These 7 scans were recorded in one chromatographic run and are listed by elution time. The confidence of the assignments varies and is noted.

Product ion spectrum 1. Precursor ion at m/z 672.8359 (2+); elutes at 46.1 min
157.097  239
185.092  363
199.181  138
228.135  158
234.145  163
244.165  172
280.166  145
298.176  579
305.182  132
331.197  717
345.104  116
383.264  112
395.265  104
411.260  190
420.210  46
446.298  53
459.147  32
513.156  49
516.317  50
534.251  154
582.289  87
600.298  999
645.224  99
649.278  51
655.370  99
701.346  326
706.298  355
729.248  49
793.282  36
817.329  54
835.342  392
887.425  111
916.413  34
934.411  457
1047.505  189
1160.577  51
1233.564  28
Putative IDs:
1. SPLLVEGDNDASK: 0.99
Theoretical neutral mass: 1343.6569 Da | Precursor error: +0.3 ppm | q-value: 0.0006 | Protein: Selenoprotein Pb (selenop2, A0A1S3LYL7) | Location: 21-33 | Residues whose order the peaks leave open: S1-P2, S12-K13
Peak labels: 157.097 a2+ | 185.092 b2+ | 234.145 y2+ | 280.166 b3-H2O+ | 298.176 b3+ | 305.182 y3+ | 345.104 internal-DND | 383.264 a4+ | 411.260 b4+ | 420.210 y4+ | 534.251 y5+ | 649.278 y6+ | 706.298 y7+ | 817.329 y8-H2O+ | 835.342 y8+ | 934.411 y9+ | 1160.577 y11+

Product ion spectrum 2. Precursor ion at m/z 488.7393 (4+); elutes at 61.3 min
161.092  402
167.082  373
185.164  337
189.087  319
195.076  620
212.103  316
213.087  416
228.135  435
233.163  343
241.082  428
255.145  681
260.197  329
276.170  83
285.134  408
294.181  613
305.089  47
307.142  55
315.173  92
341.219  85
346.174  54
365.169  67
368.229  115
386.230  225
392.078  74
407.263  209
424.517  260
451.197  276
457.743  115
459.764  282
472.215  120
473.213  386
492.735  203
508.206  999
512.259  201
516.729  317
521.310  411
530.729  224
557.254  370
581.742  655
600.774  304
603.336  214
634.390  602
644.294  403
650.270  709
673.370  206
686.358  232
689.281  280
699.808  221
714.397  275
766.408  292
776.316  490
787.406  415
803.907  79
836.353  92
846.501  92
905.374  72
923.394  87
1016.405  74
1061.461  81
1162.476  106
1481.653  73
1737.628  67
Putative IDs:
1. QESSENSRDFHINLFK picked at isotope +1: 0.90
Theoretical neutral mass: 1949.9232 Da | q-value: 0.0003 | Protein: C3/C5 convertase (LOC106563698, A0A1S3L2E5) | Location: 734-749 | Residues whose order the peaks leave open: Q1-S3, S4-D9, F15-K16
Peak labels: 241.082 b2-NH3+ | 276.170 y2-H2O+ | 294.181 y2+ | 341.219 internal-INL | 386.230 y6++ | 407.263 y3+ | 459.764 y7++ | 473.213 internal-NSRD | 508.206 b9-H2O++ | 512.259 internal-FHIN | 521.310 y4+ | 581.742 b10-H2O++ | 634.390 y5+ | 650.270 b11-H2O++ | 803.907 y13++ | 1016.405 b9-NH3+ | 1162.476 b10-H2O+

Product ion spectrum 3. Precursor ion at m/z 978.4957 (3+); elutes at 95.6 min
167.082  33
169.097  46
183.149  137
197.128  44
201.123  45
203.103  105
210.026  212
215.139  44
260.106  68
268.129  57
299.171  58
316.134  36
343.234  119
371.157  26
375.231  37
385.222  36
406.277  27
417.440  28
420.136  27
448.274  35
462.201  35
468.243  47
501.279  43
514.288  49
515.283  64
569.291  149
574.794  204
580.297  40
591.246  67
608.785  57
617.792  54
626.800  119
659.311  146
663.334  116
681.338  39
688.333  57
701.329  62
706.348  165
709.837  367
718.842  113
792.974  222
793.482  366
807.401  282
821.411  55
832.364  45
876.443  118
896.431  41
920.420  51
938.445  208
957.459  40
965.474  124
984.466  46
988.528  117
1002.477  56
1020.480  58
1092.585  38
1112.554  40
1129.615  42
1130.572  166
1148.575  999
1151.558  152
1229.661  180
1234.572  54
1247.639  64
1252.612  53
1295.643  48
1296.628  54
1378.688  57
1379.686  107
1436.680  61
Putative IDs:
1. TTMQEFKVDATTTVMVPLMTHTGTYK picked at isotope +2: 0.90
Theoretical neutral mass: 2930.4228 Da | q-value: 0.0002 | Protein: Angiotensinogen (ANGT, B5X4A7) | Location: 269-294 | Residues whose order the peaks leave open: M3-Q4, F6-V8, D9-A10, T12-V14, P17-L18, G23-K26
Peak labels: 197.128 internal-VP | 201.123 internal-TV | 203.103 b2+ | 260.106 internal-MQ | 316.134 b3-H2O+ | 462.201 b4+ | 468.243 y4+ | 569.291 y5+ | 574.794 y10++ | 591.246 b5+ | 617.792 b11-H2O++ | 626.800 b11++ | 681.338 y12-NH3++ | 688.333 y6-H2O+ | 706.348 y6+ | 718.842 b13-H2O++ | 807.401 y7+ | 920.420 y8-H2O+ | 938.445 y8+ | 965.474 b8+ | 1130.572 y10-H2O+ | 1148.575 y10+ | 1151.558 b10+ | 1234.572 b11-H2O+ | 1247.639 y11+ | 1252.612 b11+ | 1378.688 y12+ | 1379.686 y12+ isotope | 1436.680 b13-H2O+

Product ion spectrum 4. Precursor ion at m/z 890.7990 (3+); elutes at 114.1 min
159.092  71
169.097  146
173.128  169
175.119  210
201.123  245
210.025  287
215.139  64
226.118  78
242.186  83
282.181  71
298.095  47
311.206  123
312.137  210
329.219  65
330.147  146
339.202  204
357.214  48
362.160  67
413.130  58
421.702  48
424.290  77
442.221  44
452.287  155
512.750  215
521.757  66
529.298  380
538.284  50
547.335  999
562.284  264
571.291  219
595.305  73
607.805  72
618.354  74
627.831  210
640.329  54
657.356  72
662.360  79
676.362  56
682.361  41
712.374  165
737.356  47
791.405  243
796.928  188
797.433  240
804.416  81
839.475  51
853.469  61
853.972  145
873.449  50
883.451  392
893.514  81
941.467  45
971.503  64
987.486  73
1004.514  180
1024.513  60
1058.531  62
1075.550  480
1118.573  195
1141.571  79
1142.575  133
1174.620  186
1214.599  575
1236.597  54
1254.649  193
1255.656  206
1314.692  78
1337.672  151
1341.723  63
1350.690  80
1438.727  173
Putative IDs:
1. IKSIVEEGDFITYVANVEDPFKR picked at isotope +1: 0.99
Theoretical neutral mass: 2668.3748 Da | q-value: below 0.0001 | Protein: Complement C5 isoform X1 (c5, A0A1S3PRG9) | Location: 1580-1602 | Residues whose order the peaks leave open: I1-K2, I4-D9, N16-V17, P20-K22
Peak labels: 175.119 y1+ | 242.186 b2+ | 311.206 b3-H2O+ | 329.219 b3+ | 424.290 b4-H2O+ | 538.284 y9++ | 547.335 y4+ | 662.360 y5+ | 791.405 y6+ | 873.449 y7-NH3+ | 971.503 b9+ | 987.486 y8-NH3+ | 1004.514 y8+ | 1058.531 y9-NH3+ | 1075.550 y9+ | 1118.573 b10+ | 1174.620 y10+ | 1214.599 y21++ | 1314.692 b12-H2O+ | 1337.672 y11+ | 1438.727 y12+

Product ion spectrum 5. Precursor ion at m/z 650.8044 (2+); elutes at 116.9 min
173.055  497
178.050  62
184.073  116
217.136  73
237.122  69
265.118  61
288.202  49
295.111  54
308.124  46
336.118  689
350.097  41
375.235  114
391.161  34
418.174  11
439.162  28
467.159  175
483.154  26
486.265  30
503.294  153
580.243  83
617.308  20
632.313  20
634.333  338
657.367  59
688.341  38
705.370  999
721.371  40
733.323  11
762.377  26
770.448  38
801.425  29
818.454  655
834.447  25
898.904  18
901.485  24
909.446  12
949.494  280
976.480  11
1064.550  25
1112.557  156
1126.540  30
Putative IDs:
1. [Carbamyl]-EYM[Oxidation]IAMQSLR: 0.90
Theoretical neutral mass: 1299.5951 Da | Precursor error: -0.7 ppm | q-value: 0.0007 | Residues whose order the peaks leave open: L9-R10
Peak labels: 173.055 b1+ | 288.202 y2+ | 308.124 a2+ | 336.118 b2+ | 375.235 y3+ | 418.174 internal-AMQS | 483.154 b3+ | 486.265 y4-NH3+ | 503.294 y4+ | 617.308 y5-NH3+ | 634.333 y5+ | 688.341 y6-NH3+ | 705.370 y6+ | 801.425 y7-NH3+ | 818.454 y7+ | 901.485 y8-CH4SO+ | 1064.550 y9-CH4SO+

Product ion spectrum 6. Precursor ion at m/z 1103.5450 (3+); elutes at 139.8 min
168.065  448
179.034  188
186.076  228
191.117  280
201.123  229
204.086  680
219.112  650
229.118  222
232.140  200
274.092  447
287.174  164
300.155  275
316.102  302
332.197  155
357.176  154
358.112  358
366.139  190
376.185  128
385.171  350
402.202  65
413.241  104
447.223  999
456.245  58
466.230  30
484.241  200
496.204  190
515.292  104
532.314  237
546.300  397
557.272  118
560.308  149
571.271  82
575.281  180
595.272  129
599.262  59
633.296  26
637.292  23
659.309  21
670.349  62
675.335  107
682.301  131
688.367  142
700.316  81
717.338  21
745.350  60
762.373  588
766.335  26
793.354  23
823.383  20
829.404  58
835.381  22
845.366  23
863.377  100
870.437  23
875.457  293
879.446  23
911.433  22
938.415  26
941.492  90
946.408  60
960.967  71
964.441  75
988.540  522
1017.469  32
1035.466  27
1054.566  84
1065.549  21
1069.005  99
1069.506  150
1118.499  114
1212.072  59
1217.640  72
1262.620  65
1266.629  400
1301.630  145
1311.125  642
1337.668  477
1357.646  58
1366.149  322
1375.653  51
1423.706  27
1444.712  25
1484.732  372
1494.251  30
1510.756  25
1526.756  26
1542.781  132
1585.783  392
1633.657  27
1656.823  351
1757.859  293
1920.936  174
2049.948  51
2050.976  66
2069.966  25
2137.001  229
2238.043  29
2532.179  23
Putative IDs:
1. FALDIQPTGEVSEYTATFAYDLLSEGKEGR picked at isotope +1: 0.99
Theoretical neutral mass: 3306.5932 Da | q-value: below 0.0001 | Protein: Apolipoprotein B-100 (LOC106571178, A0A1S3M854) | Location: 997-1026 | Residues whose order the peaks leave open: F1-A2, P7-V11, S12-E13, Y20-D21, G26-E28, G29-R30
Peak labels: 191.117 a2+ | 201.123 internal-LS | 219.112 b2+ | 229.118 internal-LD | 232.140 y2+ | 300.155 internal-ALD | 332.197 b3+ | 357.176 internal-DIQ | 385.171 internal-PTGE | 413.241 internal-ALDI | 447.223 b4+ | 484.241 internal-PTGEV | 532.314 a5+ | 546.300 y5+ | 560.308 b5+ | 571.271 internal-PTGEVS | 670.349 b6-H2O+ | 675.335 y6+ | 688.367 b6+ | 745.350 y7-NH3+ | 762.373 y7+ | 870.437 y16-H2O++ | 875.457 y8+ | 879.446 y16++ | 960.967 y17++ | 988.540 y9+ | 1069.005 y19++ | 1069.506 y19++ isotope | 1266.629 y11+ | 1301.630 y24-H2O++ | 1337.668 y12+ | 1366.149 y25-NH3++ | 1484.732 y13+ | 1585.783 y14+ | 1656.823 y15+ | 1757.859 y16+ | 1920.936 y17+ | 2137.001 y19+

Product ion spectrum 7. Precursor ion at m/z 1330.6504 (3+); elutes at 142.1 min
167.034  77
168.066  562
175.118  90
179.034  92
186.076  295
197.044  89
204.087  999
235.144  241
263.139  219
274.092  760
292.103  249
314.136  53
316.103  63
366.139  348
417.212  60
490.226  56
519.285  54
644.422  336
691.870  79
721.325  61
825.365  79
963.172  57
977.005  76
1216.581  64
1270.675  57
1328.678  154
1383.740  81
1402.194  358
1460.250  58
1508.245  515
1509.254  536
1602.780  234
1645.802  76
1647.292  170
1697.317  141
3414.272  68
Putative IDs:
1. YVYTATSGMPDFPEFMTVGLVNGEPISYYDSIIRR picked at isotope +1: 0.60
Peak labels: 175.118 y1+ | 235.144 a2+ | 263.139 b2+ | 644.422 y5+ | 691.870 y11++ | 825.365 b8-H2O+ | 1328.678 y23++ | 1402.194 y24++ | 1508.245 y26++ | 1645.802 y29++

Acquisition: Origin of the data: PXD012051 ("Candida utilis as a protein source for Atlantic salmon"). The sample comes from Salmo salar. The sample: material: blood plasma. The enzyme used for digestion was trypsin. The mass spectrometer used for acquisition was Q Exactive.